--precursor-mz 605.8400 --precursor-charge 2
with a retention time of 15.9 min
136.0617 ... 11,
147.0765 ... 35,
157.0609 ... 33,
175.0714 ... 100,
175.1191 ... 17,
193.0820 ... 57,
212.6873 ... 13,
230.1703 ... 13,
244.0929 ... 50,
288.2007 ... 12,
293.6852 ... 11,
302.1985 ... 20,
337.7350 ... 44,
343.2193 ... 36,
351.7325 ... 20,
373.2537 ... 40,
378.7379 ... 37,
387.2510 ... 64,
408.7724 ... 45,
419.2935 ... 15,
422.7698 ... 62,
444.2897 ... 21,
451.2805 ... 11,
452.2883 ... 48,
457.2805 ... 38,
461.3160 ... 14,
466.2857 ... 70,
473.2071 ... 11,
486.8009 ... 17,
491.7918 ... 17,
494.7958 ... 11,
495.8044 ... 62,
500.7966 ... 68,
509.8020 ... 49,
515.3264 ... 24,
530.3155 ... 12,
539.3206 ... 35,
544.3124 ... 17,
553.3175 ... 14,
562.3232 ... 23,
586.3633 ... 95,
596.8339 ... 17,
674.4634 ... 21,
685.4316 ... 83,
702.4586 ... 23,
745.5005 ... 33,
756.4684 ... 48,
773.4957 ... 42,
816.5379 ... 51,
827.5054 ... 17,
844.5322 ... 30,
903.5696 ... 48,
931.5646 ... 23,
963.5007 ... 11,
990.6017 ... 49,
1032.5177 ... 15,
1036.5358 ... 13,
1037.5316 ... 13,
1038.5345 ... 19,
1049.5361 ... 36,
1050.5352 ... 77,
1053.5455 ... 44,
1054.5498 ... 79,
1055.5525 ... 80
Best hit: (tmtpro)-RAAVAASSSS - 0.99
Modified residues: a TMTpro tag on the N-terminus; Chemical formula: C43[13C]7H88N14[15N]2O18; Mass error: +1.4 ppm; Matched intensity: 50%; Bond coverage: 7 of 9; From protein: Large ribosomal subunit protein eL37 (Rpl37, Q9D823); Position in protein: 88-97; Taxon: Mus musculus; Neutral mass: 1209.665 Da; Order not fixed by the main ion series: A2-V4
Interpreted peaks: y(2)-H2O = 175.0714; y(2) = 193.0820; b(5)-NH3++ = 378.7379; b(5)++ = 387.2510; b(6)++ = 422.7698; b(7)-H2O++ = 457.2805; b(1) = 461.3160; b(7)++ = 466.2857; b(8)-H2O++ = 500.7966; b(8)++ = 509.8020; b(2)-NH3 = 515.3264; b(9)-H2O++ = 544.3124; b(9)++ = 553.3175; b(3)-NH3 = 586.3633; precursor-H2O++ = 596.8339; a(4) = 674.4634; b(4)-NH3 = 685.4316; b(4) = 702.4586; a(5) = 745.5005; b(5)-NH3 = 756.4684; b(5) = 773.4957; a(6) = 816.5379; b(6)-NH3 = 827.5054; b(6) = 844.5322; a(7) = 903.5696; b(7) = 931.5646

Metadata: The sample comes from Mus musculus. Sample conditions: run type: fraction series; material: leukemia cells from xenograft; health: CRLF2-rearranged Ph-like B-cell acute lymphoblastic leukemia; treatment: ruxolitinib in vivo; extract: TiO2 phosphopeptide enrichment; mixed channels: ruxolitinib 0, 3, 7, 28, 56 days in two xenograft models; fraction: 14. Digestion enzyme: trypsin. Precursors were fragmented using HCD; instrument: Q Exactive HF.